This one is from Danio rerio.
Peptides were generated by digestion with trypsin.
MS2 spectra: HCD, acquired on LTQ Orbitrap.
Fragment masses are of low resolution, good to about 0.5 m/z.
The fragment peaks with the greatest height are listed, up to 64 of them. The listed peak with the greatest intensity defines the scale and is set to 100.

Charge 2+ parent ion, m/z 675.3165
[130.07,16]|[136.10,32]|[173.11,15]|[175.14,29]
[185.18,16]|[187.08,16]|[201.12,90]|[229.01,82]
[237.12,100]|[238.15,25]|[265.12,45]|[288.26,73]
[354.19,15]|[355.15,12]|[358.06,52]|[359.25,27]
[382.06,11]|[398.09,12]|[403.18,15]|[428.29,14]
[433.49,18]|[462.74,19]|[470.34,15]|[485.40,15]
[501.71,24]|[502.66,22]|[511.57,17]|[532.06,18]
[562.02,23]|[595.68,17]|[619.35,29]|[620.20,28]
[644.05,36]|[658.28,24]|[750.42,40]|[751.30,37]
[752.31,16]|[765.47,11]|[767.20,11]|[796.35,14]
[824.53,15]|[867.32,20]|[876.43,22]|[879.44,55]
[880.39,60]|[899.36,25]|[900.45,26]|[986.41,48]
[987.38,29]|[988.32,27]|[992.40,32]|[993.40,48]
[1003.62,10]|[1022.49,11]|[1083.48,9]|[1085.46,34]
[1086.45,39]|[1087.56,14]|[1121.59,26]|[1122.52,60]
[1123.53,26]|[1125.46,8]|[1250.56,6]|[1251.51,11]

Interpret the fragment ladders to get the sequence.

Converting the precursor at m/z 675.3165 (2+) to neutral mass gives 1348.618 Da.

y series from the C-terminal end, starting value H2O + H+ (19.018):
y1 175.14: +156.12 = R
y2 288.26: +113.12 = L/I
y3 403.18: +114.92 = D
y5 619.35: +216.17 = a gap, perhaps D + T, or E + S
y6 750.42: +131.07 = M
y7 879.44: +129.02 = E
y8 992.40: +112.96 = L/I
y9 1121.59: +129.19 = E
y10 1250.56: +128.97 = E
Gap between the last y ion and the whole peptide (MH+): 99.07 = V

Take a proton (1.007) as the start and read the b series from the N-terminus:
b2 229.01: +228.00 = a gap, perhaps D + L/I, or E + V, or M + P, or N + N
b3 358.06: +129.05 = E

These steps get as far as VEELEM(216.17 Da)DLR, leaving the gaps open. Read L as L or I.

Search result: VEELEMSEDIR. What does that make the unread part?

216.17 Da is SE, whose residues add up to 216.075.
The peptide's calculated mass is 1348.618 Da.

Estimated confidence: near certain
Fragment matches:
y1	175.14
a2	201.12
b2	229.01
y2	288.26
b3	358.06
y3	403.18
y5	619.35
y6	750.42
y7	879.44
y8	992.40
y9	1121.59
y10	1250.56